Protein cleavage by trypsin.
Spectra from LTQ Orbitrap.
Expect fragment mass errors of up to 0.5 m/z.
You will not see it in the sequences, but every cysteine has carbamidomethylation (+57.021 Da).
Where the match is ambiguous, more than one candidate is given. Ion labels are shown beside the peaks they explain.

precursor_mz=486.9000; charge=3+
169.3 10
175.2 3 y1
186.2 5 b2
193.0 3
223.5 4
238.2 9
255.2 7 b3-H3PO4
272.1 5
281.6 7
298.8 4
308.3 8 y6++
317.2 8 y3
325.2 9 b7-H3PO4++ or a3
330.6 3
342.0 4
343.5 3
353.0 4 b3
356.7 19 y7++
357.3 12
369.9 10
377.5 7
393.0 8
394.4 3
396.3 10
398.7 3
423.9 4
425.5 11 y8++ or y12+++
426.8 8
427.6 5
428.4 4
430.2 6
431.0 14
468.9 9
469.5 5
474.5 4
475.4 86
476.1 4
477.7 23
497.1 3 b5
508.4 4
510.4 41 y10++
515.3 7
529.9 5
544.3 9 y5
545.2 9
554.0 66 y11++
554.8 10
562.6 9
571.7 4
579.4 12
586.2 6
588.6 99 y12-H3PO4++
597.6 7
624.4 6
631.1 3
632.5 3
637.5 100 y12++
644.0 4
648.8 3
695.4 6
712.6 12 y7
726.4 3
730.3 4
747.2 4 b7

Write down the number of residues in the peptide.
Residues: 14.

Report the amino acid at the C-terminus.
Arginine (R).

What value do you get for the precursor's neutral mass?
The expression (m/z − 1.00728) × 3 evaluates to 1457.678 Da.

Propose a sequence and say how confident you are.
1. GQS[+79.9663]SGLHPAVQAAR: fairly confident
2. GQSS[+79.9663]GLHPAVQAAR: doubtful
Same sequence; the site is what is uncertain.

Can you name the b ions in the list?
b2, b3, b5 and b7.

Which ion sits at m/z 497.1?
The peak at m/z 497.1 is the ion b5, which here means the first 5 residues (GQSSG), charge 1+.